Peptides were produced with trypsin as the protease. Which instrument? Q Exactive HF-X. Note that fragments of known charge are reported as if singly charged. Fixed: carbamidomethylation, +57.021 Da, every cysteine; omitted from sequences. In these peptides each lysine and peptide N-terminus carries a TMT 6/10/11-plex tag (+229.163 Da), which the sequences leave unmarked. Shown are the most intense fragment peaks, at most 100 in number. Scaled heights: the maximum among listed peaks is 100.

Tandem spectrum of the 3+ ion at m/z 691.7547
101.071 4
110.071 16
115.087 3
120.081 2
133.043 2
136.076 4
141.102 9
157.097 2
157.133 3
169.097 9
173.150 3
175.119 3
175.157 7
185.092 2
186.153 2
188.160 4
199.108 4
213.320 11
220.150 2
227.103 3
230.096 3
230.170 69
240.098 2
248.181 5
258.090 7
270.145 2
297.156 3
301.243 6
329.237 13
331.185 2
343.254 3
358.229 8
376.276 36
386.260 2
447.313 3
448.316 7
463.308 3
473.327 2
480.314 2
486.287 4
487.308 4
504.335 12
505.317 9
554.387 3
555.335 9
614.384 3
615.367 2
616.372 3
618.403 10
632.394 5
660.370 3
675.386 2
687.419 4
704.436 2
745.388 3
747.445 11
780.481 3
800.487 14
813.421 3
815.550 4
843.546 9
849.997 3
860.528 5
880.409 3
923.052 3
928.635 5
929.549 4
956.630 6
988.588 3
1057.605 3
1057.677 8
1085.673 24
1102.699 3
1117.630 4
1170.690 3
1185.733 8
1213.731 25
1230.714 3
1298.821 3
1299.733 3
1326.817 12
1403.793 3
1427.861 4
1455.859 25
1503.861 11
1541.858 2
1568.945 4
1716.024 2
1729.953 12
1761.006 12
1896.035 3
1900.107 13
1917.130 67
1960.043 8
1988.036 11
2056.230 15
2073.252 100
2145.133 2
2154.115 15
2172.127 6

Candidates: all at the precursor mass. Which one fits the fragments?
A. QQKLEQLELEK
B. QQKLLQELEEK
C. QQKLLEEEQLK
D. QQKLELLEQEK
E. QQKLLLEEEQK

Candidate A. Compare the matched b and y ions: 18 for A, 12 for B, 8 for C, 12 for D and 9 for E.

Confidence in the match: high
Ions assigned: 2073.252 (precursor), 230.170 (whole tag), 376.276 (y1), 1455.859 (b8), 1213.731 (b6), 1085.673 (b5), 1326.817 (b7), 747.445 (y4), 618.403 (y3), 505.317 (y2), 843.546 (b3), 1185.733 (a6), 1057.677 (a5), 358.229 (b1), 956.630 (b4), 860.528 (y5), 928.635 (a4), 815.550 (a3), 1568.945 (b9), 487.308 (y2-18), 101.071 (immonium Q), 1117.630 (y7), 1427.861 (a8), 486.287 (b2), 1298.821 (a7), 988.588 (y6), 1230.714 (y8), 1716.024 (y10)